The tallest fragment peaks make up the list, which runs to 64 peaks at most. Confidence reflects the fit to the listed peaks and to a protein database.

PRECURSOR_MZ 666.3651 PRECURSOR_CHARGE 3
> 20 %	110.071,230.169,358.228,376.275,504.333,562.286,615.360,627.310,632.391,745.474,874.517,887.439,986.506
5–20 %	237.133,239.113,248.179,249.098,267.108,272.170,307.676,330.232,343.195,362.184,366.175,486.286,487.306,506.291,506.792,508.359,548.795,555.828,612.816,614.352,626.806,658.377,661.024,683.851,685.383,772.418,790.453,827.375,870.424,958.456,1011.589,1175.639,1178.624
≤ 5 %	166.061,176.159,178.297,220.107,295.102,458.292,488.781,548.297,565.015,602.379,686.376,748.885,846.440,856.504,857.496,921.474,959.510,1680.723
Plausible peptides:
- (tmt)-QQQASDVHELQQK(tmt) (very strong, 99%)
Modified residues: a TMT 6/10/11-plex tag on the N-terminus and a TMT 6/10/11-plex tag on K13; Theoretical neutral mass: 1996.0743 Da; Precursor mass error: -0.4 ppm; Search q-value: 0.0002; Measured neutral mass: 1996.073 Da; Residues whose order the peaks leave open: Q3-A4
Fragment assignments:
- 110.07: imm(H)
- 230.17: intact tag
- 237.13: VH internal
- 239.11: HE-CO internal
- 249.10: HE-H2O internal
- 267.11: HE internal
- 330.23: a1
- 358.23: b1
- 366.18: VHE internal
- 376.28: y1
- 458.29: a2
- 486.29: b2
- 487.31: y2-NH3
- 504.33: y2
- 506.29: y6^2
- 555.83: y7^2
- 562.29: b8^2
- 615.36: y3-NH3
- 626.81: b9^2
- 632.39: y3
- 685.38: b4
- 745.47: y4
- 772.42: b5
- 856.50: y5-H2O
- 857.50: y5-NH3
- 874.52: y5
- 887.44: b6
- 986.51: b7

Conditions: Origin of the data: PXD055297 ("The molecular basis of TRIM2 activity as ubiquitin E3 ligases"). Organisms in this study: Homo sapiens and Mus musculus. Conditions of this sample: method: TMT isobaric labelling, high pH reversed-phase fractionation, nanoLC-MS/MS DDA; fraction: fraction 7. Enzymatic digestion was performed using trypsin. Fragmentation: HCD.